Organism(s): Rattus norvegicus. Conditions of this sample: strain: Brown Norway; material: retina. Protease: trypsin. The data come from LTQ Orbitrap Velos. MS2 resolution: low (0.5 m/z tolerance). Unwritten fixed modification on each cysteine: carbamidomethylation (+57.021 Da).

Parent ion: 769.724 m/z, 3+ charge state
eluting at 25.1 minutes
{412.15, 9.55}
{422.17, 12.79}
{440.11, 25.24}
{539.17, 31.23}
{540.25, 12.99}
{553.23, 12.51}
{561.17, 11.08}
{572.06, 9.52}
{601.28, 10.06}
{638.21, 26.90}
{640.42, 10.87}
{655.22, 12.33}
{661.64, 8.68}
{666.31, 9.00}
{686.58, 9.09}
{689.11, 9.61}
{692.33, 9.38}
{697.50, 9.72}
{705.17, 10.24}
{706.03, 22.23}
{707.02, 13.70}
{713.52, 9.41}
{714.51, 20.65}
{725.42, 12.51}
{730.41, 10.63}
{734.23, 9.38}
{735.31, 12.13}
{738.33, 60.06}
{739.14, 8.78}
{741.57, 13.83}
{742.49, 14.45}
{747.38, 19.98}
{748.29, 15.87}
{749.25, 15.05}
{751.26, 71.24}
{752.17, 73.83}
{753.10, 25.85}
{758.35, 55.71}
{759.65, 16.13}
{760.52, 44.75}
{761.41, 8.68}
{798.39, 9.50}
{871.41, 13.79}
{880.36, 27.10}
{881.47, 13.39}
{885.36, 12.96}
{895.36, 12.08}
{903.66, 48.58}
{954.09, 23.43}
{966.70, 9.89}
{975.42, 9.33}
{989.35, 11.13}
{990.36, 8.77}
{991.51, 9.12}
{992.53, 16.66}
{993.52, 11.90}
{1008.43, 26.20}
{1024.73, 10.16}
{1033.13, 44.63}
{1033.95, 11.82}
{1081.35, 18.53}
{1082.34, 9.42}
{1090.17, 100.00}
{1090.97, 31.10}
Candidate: KNSATPSELNEKQELVYSNR, 99%
Elemental formula: C97H159N29O36; Calculated monoisotopic mass: 2306.1503 Da; Share of listed intensity explained: 36%; Bond coverage: 11 of 19; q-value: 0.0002; Precursor neutral mass: 2306.150 Da; Order taken from the database: P6-K12, S18-R20
Fragment ions: 539.17 y4, 540.25 y4 13C, 638.21 y5, 714.51 b13(2+), 751.26 y6, 880.36 y7, 881.47 y7 13C, 903.66 y15(2+), 954.09 y16(2+), 966.70 b17(2+), 989.35 y17(2+), 1008.43 y8, 1033.13 y18(2+), 1090.17 y19(2+)